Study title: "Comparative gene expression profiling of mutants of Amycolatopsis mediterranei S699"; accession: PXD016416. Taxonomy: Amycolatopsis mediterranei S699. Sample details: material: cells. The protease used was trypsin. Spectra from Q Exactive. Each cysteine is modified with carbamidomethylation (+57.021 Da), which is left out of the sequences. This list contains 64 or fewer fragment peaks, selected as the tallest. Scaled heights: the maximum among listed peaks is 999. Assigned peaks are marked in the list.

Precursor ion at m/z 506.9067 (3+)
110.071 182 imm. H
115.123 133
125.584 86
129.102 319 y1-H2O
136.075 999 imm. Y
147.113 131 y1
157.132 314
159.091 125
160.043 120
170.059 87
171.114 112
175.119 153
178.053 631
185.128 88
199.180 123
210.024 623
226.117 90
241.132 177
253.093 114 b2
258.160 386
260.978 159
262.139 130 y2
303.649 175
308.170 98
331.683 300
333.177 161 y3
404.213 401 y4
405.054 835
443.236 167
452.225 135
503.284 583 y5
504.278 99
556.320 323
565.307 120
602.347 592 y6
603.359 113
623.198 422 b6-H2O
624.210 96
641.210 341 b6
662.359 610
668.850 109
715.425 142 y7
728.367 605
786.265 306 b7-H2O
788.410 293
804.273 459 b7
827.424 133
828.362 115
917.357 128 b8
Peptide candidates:
  HDADDSYLVVAADK, 0.99
Mods: none
Chemical formula: C65H99N17O25
Error: -1.0 ppm
Explained intensity: 41%
Bonds covered: 9 of 13
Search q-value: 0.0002
Protein match: Glutamate dehydrogenase (RAM_35035, A0A9R0UC81)
Location: 945-958
Protein's organism: Amycolatopsis mediterranei
Measured neutral mass: 1517.698 Da
Order not fixed by the main ion series: H1-D2, A3-S6
Probably mixed in: GHLM[Oxidation]ADTDPLNYR, 3+, precursor 506.91. Ions: y1 175.119, b3 308.170, y3 452.225, y4 565.307, y5 662.359